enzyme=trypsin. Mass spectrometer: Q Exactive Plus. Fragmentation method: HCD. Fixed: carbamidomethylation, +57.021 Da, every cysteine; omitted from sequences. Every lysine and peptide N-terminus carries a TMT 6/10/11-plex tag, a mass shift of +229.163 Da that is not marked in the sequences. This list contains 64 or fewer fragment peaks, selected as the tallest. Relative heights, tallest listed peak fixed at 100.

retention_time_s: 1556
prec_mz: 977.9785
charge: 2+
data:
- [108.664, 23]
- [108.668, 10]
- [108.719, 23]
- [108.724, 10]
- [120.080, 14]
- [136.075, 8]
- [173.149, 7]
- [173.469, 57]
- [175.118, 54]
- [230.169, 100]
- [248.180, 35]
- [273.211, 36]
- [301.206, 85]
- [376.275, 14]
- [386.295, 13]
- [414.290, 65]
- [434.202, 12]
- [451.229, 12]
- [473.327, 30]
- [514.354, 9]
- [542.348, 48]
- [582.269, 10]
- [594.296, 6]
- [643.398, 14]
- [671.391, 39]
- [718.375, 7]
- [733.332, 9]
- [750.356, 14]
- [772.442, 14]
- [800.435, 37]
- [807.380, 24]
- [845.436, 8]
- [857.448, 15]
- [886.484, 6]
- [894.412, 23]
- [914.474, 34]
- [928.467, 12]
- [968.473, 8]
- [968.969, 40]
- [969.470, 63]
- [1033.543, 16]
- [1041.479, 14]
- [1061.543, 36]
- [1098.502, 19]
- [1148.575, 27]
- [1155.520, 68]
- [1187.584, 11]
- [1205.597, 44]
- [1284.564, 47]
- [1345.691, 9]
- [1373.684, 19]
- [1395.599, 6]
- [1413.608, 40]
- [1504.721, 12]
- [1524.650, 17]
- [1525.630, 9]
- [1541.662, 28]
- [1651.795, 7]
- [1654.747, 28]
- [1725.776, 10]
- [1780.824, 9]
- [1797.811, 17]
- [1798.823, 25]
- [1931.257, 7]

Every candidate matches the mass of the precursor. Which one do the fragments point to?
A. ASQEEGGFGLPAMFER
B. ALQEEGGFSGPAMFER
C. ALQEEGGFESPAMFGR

Chosen: B (ALQEEGGFSGPAMFER).

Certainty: 0.99
Marked peaks: {"immonium F": 120.080, "y1": 175.118, "intact tag": 230.169, "a1": 273.211, "b1": 301.206, "a2": 386.295, "b2": 414.290, "y3-NH3": 434.202, "y3": 451.229, "a3": 514.354, "b3": 542.348, "y4": 582.269, "a4": 643.398, "b4": 671.391, "y6-NH3": 733.332, "y6": 750.356, "a5": 772.442, "b5": 800.435, "y7": 807.380, "b6": 857.448, "a7": 886.484, "y8": 894.412, "b7": 914.474, "parent-H2O²⁺": 968.969, "parent-NH3²⁺": 969.470, "a8": 1033.543, "y9": 1041.479, "b8": 1061.543, "y10": 1098.502, "b9": 1148.575, "y11": 1155.520, "b10-H2O": 1187.584, "b10": 1205.597, "y12": 1284.564, "a12": 1345.691, "b12": 1373.684, "y13-H2O": 1395.599, "y13": 1413.608, "b13": 1504.721, "y14-NH3": 1524.650, "y14": 1541.662, "b14": 1651.795, "y15": 1654.747, "b15": 1780.824}